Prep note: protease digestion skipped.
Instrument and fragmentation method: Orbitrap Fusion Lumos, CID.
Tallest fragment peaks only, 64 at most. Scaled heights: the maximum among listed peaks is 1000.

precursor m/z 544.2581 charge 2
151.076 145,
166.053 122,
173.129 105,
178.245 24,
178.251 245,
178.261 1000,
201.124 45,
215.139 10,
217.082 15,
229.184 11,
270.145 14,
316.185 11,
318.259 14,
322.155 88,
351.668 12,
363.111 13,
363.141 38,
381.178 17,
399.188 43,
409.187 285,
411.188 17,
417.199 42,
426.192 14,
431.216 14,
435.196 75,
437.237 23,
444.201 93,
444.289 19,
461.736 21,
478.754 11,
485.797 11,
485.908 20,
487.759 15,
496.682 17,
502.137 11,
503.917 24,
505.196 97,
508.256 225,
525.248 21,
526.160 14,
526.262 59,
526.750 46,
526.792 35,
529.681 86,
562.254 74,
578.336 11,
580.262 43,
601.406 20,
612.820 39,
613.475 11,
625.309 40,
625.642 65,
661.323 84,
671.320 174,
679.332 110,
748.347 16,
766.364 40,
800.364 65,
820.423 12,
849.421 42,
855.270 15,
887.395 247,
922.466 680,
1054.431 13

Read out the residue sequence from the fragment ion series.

The precursor has m/z 544.2581 and charge 2+, which gives a neutral mass of 1086.502 Da.

Take water plus a proton (19.018) as the start and read the y series from the C-terminus:
y1 166.053: +147.035 = M(+15.99)
y2 322.155: +156.102 = R
y3 409.187: +87.032 = S
y4 508.256: +99.069 = V
y5 671.320: +163.064 = Y
y6 800.364: +129.044 = E
y7 887.395: +87.031 = S
Spacing between the final y ion and MH+: 200.11 = a gap consistent with L/I + S, or T + V

b ions: N-terminus first, starting mass one proton (1.007):
b2 201.124: +200.117 = a gap consistent with L/I + S, or T + V
b4 417.199: +216.075 = a gap consistent with C + L/I, or D + T, or E + S
b5 580.262: +163.063 = Y
b6 679.332: +99.070 = V
b7 766.364: +87.032 = S
b8 922.466: +156.102 = R
MH+ less water exceeds the last b ion by 147.03, corresponding to M(+15.99)

Sequence with mass gaps: {200.117}SEYVSRM(ox).

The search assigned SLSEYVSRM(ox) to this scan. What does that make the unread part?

SL accounts for the 200.117 gap (calc. 200.116).
Its calculated mass is 1086.502 Da, and the precursor gives 1086.502.

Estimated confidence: very high, 99%
Ion assignments: y1 at 166.053, a2 at 173.129, b2 at 201.124, int SE at 217.082, b3-H2O at 270.145, y2 at 322.155, b4-H2O at 399.188, y3 at 409.187, b4 at 417.199, y7-H2O++ at 435.196, y7++ at 444.201, b8++ at 461.736, y4 at 508.256, b5-H2O at 562.254, b5 at 580.262, b6-H2O at 661.323, y5 at 671.320, b6 at 679.332, b7-H2O at 748.347, b7 at 766.364, y6 at 800.364, y7 at 887.395, b8 at 922.466